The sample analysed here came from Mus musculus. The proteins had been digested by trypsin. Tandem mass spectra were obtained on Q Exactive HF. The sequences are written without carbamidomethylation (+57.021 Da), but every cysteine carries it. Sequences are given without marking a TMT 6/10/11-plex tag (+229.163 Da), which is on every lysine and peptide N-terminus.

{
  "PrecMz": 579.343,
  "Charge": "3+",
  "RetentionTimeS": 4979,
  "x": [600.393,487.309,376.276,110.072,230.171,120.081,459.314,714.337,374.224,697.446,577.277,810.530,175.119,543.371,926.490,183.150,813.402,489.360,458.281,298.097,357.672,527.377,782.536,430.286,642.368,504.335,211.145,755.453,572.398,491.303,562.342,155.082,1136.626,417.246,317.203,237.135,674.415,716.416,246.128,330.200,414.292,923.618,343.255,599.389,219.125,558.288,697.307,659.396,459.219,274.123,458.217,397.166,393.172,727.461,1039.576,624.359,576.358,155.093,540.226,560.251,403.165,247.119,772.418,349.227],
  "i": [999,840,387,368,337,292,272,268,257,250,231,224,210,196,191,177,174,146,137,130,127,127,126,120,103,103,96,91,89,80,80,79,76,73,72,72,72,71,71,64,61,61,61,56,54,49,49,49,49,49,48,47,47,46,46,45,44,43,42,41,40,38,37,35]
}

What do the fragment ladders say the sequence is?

The neutral mass calculated from the precursor m/z 579.343 and charge 3+ is 1735.007 Da.

Beginning at water plus a proton (19.018), read the y ions from the C-terminus:
y1 175.119: +156.101 = R
y3 417.246: +242.127 = a gap that may be E + L/I (this step gives no order)
y4 577.277: +160.031 = C(+57.02)
y5 714.337: +137.060 = H
y6 813.402: +99.065 = V
y7 926.490: +113.088 = L/I
y8 1039.576: +113.086 = L/I
y9 1136.626: +97.050 = P
Last y ion to whole peptide (MH+): 599.39 = an unresolved gap

From a start of one proton (1.007), the b ions read from the N-terminal end:
b1 317.203: +316.196 = S with the terminal +229.16
b2 374.224: +57.021 = G
b3 487.309: +113.085 = L/I
b4 600.393: +113.084 = L/I
b5 697.446: +97.053 = P
b6 810.530: +113.084 = L/I
b7 923.618: +113.088 = L/I

Putting the steps together: SGLLPLLVHC(242.127 Da)R. This is not a full sequence. L stands for leucine or isoleucine, which have the same mass.

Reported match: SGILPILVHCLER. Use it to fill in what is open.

Gap 242.127 -> LE (242.127)
Total: 1735.002 Da calculated, 1735.007 Da from the precursor.

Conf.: 99%
Interpreted peaks: 175.12: y1 | 417.25: y3 | 577.28: y4 | 714.34: y5 | 357.67: y5²⁺ | 813.40: y6 | 926.49: y7 | 1039.58: y8 | 1136.63: y9 | 317.20: b1 | 374.22: b2 | 487.31: b3 | 600.39: b4 | 697.45: b5 | 810.53: b6 | 923.62: b7 | 560.25: y4-NH3 | 697.31: y5-NH3 | 459.31: a3 | 572.40: a4 | 782.54: a6 | 183.15: int. LP-CO | 211.15: int. LP | 237.14: int. VH | 246.13: int. CL-CO | 274.12: int. CL | 298.10: int. HC | 397.17: int. VHC | 403.17: int. CLE | 540.23: int. HCLE | 110.07: imm H | 230.17: cleaved tag